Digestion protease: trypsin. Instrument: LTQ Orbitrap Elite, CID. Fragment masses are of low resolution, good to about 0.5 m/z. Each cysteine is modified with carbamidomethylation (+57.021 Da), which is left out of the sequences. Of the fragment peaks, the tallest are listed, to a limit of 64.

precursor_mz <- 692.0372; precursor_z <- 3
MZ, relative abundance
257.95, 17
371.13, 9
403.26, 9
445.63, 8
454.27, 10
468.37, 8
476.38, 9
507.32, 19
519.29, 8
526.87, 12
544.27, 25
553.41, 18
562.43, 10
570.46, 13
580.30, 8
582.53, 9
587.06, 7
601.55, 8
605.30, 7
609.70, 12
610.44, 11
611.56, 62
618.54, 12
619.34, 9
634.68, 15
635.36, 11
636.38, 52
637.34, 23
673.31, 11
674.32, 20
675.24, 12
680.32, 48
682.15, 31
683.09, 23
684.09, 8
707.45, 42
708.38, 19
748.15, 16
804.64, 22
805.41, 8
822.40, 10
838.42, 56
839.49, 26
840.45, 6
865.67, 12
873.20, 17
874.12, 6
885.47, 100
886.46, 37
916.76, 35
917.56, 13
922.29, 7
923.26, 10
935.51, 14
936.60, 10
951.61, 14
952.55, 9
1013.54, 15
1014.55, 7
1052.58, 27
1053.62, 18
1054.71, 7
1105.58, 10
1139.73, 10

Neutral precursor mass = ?
It is 2073.090 Da, since (m/z − 1.00728) × 3 gives that value.

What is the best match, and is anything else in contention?
LESHLQNLSTLMAPTYKK
Confidence: 0.99

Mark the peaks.
b(8)^2 468.37 | y(8)^2 476.38 | y(9)^2 526.87 | b(10)-18^2 553.41 | b(10)^2 562.43 | y(10)^2 570.46 | b(5) 580.30 | y(16)^3 611.56 | y(5) 636.38 | y(5)+i 637.34 | y(6) 707.45 | y(13)^2 748.15 | y(14)^2 804.64 | b(7) 822.40 | y(7) 838.42 | y(7)+i 839.49 | y(15)^2 873.20 | y(16)^2 916.76 | b(8) 935.51 | b(8)+i 936.60 | y(8) 951.61 | y(8)+i 952.55 | y(9) 1052.58 | y(9)+i 1053.62 | b(10)-18 1105.58 | y(10) 1139.73

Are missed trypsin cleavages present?
Yes: after K17 (1 in all).

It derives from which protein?
Methylcytosine dioxygenase TET2 (TET2, Q6N021), residues 1322 to 1339.